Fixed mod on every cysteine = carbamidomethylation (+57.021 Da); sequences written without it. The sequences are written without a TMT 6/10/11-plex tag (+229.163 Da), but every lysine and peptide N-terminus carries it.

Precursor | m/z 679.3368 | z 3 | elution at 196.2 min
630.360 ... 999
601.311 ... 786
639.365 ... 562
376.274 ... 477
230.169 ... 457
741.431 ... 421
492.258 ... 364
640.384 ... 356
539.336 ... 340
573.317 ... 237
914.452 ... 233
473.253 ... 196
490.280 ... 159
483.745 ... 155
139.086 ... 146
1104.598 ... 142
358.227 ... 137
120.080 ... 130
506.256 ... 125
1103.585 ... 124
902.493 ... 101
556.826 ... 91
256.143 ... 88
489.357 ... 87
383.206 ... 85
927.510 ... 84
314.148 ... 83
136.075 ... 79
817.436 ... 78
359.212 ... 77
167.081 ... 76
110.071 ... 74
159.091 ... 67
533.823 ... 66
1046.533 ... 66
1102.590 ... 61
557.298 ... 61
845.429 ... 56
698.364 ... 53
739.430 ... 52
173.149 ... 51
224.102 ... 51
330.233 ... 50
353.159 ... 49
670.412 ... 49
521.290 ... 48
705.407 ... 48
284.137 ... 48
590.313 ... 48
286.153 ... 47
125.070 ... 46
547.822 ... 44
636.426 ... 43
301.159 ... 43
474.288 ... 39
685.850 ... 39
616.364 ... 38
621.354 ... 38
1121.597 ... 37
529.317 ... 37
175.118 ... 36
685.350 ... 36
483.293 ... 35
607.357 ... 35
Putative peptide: ENQPFS(ph)PWTTYK (prob. 99%)
Modified residues: phosphorylation on S6; Error: +1.4 ppm; Backbone bonds with an ion: 10 of 11; From protein: Uncharacterized protein (CHLRE_06g278194v5, A8J907); Observed mass: 2034.989 Da
Matched peaks: 120.080 (imm. F), 136.075 (imm. Y), 159.091 (imm. W), 230.169 (cleaved tag), 359.212 (b1), 376.274 (y1), 473.253 (b2), 539.336 (y2), 573.317 (a3), 601.311 (b3), 640.384 (y3), 698.364 (b4), 741.431 (y4), 817.436 (a5), 845.429 (b5), 914.452 (b6-H3PO4), 927.510 (y5)

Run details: The sample analysed here came from Chlamydomonas reinhardtii. The sample: method: TMT 6-plex, Q Exactive Plus. Proteins were subjected to digestion with trypsin. Fragmentation used: HCD.